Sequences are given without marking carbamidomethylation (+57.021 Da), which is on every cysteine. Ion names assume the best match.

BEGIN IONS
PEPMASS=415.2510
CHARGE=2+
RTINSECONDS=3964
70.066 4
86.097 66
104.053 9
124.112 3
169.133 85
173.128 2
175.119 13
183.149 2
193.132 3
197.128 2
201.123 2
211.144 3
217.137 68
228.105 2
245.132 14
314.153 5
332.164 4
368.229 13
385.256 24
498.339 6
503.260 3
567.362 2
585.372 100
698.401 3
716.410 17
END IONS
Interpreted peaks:
| m/z | ion |
|---|---|
| 70.066 | imm P |
| 86.097 | imm L/I |
| 104.053 | imm M |
| 173.128 | internal-SL-CO |
| 175.119 | y(1) |
| 183.149 | internal-LP-CO |
| 201.123 | internal-SL |
| 211.144 | internal-LP |
| 217.137 | a(2) |
| 245.132 | b(2) |
| 314.153 | b(3)-H2O |
| 332.164 | b(3) |
| 368.229 | y(3)-NH3 |
| 385.256 | y(3) |
| 498.339 | y(4) |
| 567.362 | y(5)-H2O |
| 585.372 | y(5) |
| 698.401 | y(6)-H2O |
| 716.410 | y(6) |
Possible identities:
1) LMSLPLR [near certain, 99%]
Modifications: none
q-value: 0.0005
Measured neutral mass: 828.487 Da

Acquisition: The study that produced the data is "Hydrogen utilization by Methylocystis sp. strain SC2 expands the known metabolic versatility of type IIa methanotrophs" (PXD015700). Source organism: Methylocystis hydrogenophila. Proteins were digested with trypsin. Note that the instrument was Q Exactive.